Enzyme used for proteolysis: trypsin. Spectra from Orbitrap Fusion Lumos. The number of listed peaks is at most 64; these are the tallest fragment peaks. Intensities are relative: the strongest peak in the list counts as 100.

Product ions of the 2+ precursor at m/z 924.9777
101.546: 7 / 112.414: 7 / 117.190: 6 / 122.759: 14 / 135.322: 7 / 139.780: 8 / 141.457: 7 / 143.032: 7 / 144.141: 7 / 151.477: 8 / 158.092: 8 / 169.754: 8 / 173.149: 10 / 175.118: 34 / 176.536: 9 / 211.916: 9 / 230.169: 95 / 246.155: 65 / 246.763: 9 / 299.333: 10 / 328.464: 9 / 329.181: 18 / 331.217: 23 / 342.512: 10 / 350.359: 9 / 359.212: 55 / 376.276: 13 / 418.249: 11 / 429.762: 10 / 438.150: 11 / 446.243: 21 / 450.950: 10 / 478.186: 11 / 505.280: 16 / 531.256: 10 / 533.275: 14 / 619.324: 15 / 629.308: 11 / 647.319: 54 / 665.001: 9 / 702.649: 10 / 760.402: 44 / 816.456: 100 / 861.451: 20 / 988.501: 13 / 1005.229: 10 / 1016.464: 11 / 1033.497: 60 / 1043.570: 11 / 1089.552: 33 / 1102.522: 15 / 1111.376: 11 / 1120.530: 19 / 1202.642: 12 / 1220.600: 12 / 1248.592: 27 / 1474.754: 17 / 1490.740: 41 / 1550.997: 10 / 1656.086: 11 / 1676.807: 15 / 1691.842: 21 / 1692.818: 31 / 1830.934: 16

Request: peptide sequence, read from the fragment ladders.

A neutral mass of 1847.941 Da follows from the precursor at m/z 924.9777 with charge 2+.

Reading the y ions from the C-terminus, with water plus a proton (19.018) as the start:
y1 175.118: +156.100 = R
y2 246.155: +71.037 = A
y ion 816.456: +570.301 = a gap that this step does not resolve
y ion 988.501: +172.045 = possibly D + G
y ion 1089.552: +101.051 = T
y ion 1202.642: +113.090 = L/I
y ion 1490.740: +288.098 = possibly C(+57.02) + Q
Last y ion to MH+: 358.21 = E with the terminal +229.16

For the b series, read from the N-terminus and start from a proton (1.007):
b1 359.212: +358.205 = E with the terminal +229.16
b2 446.243: +87.031 = S
b3 533.275: +87.032 = S
b4 647.319: +114.044 = N
b5 760.402: +113.083 = L/I
b6 861.451: +101.049 = T
b8 1033.497: +172.046 = possibly D + G
b9 1120.530: +87.033 = S
b10 1248.592: +128.062 = Q
b12 1474.754: +226.162 = maybe L/I + L/I
Going from the last b ion to the whole peptide (MH+ minus water): 356.18 = a gap that this step does not resolve

The complement of y 246.155 lies 129.05 from b 1474.754: E

These singly charged ions give only part of the sequence: [TMT6plex]-ESSNLT[172.046]SQ[226.162]EAR. Leu and Ile weigh the same, so both are written L.

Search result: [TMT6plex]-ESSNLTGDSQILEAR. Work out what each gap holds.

172.046 Da is GD, whose residues add up to 172.048.
226.162 Da is IL, whose residues add up to 226.168.
Whole peptide: calculated 1847.943 Da, measured 1847.941.

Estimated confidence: 0.99
Annotated peaks:
* 158.092 = y1-NH3+
* 175.118 = y1+
* 230.169 = intact tag
* 246.155 = y2+
* 329.181 = int NLT
* 331.217 = a1+
* 359.212 = b1+
* 418.249 = a2+
* 446.243 = b2+
* 505.280 = a3+
* 533.275 = b3+
* 619.324 = a4+
* 629.308 = b4-H2O+
* 647.319 = b4+
* 760.402 = b5+
* 816.456 = y7+
* 861.451 = b6+
* 988.501 = y9+
* 1016.464 = b8-NH3+
* 1033.497 = b8+
* 1089.552 = y10+
* 1102.522 = b9-H2O+
* 1120.530 = b9+
* 1202.642 = y11+
* 1220.600 = a10+
* 1248.592 = b10+
* 1474.754 = b12+
* 1490.740 = y14+